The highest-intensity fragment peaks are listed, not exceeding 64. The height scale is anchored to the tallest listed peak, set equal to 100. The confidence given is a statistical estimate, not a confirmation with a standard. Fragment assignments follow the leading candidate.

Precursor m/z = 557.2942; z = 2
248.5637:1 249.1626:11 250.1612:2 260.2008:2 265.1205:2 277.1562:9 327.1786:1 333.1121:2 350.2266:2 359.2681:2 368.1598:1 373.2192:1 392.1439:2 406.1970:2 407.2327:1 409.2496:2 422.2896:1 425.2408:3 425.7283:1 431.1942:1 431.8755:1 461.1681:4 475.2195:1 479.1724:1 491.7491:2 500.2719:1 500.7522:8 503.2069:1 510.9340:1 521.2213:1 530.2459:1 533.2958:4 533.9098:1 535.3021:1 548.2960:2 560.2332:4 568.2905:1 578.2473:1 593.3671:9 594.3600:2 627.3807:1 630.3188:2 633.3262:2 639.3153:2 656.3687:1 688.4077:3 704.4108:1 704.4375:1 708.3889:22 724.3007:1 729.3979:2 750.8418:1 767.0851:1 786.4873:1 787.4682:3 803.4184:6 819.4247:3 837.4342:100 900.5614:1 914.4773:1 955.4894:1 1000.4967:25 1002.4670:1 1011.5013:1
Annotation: a_2 (249.1626), y_2 (260.2008), b_2 (277.1562), y_3 (359.2681), Q(+0.98)DF internal (392.1439), b_3 (406.1970), y_8-H2O^2 (491.7491), y_8^2 (500.7522), b_4-H2O (503.2069), b_4 (521.2213), p-H2O^2 (548.2960), y_5 (593.3671), y_6 (708.3889), y_7-H2O (819.4247), y_7 (837.4342), y_8 (1000.4967)
Peptide call: LYQ(+0.98)DFSVLK
Confidence: very high, 99%
Mods: deamidation on Q3 | Calculated monoisotopic mass: 1112.5754 Da | Error: -1.4 ppm | Intensity explained: 71% | Backbone bonds with an ion: 6 of 8

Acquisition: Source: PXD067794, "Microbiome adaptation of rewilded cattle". The specimen is from Bos taurus. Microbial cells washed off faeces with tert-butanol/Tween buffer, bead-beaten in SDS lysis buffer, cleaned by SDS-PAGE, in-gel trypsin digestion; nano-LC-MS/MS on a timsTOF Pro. The sample: material: feces; setting: rewilded free-ranging herd, forest and coastal foraging; extract: microbial cell protein, in-gel tryptic digest. Digestion was done with trypsin. Acquired on timsTOF Pro.